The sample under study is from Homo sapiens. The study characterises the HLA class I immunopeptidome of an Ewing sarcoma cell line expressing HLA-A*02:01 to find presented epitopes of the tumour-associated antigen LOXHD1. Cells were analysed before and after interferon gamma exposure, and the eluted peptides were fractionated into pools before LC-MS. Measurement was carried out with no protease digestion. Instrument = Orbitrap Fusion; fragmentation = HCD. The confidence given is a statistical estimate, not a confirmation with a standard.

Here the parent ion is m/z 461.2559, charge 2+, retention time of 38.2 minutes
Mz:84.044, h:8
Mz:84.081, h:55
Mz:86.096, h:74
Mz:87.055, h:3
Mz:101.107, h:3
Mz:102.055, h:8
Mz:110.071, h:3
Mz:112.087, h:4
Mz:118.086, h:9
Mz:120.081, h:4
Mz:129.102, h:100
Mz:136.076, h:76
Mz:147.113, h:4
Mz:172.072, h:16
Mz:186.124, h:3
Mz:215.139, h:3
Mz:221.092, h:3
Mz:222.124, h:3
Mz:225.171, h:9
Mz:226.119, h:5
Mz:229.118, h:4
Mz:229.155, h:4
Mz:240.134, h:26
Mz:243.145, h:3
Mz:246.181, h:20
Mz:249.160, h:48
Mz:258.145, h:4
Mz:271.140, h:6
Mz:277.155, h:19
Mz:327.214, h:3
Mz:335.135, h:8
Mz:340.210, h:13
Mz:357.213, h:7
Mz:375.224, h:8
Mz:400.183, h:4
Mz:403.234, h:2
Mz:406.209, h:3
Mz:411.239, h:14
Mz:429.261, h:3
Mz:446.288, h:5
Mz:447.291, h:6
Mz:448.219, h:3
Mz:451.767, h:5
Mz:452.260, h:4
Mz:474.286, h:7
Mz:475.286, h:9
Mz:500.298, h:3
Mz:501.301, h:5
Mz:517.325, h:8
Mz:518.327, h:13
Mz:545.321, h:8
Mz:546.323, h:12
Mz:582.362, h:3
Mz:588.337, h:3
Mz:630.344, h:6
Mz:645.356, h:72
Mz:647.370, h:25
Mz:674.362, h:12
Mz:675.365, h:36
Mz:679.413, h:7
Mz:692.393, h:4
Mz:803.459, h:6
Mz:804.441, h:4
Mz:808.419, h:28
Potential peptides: {"LYGNVEKV": "confident"}
Molecular formula: C42H68N10O13; Theoretical neutral mass: 920.4967 Da; Mass error: +0.6 ppm; Explained intensity: 59%; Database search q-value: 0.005; From protein: Heterogeneous nuclear ribonucleoprotein L (HNRNPL, P14866); Protein positions: 405-412; Species: Homo sapiens; Precursor neutral mass: 920.497 Da
Identified fragments:
118.086 → y1+
246.181 → y2+
375.224 → y3+
588.337 → y5+
645.356 → y6+
808.419 → y7+
277.155 → b2+
448.219 → b4+
229.155 → y2-NH3+
357.213 → y3-H2O+
249.160 → a2+
172.072 → internal-GN
221.092 → internal-YG
229.118 → internal-VE
240.134 → internal-EK-H2O
258.145 → internal-EK
271.140 → internal-GNV
335.135 → internal-YGN
400.183 → internal-GNVE
84.044 → imm(E-H2O)
84.081 → imm(K-NH3)
86.096 → imm(L/I)
87.055 → imm(N)
101.107 → imm(K)
102.055 → imm(E)
136.076 → imm(Y)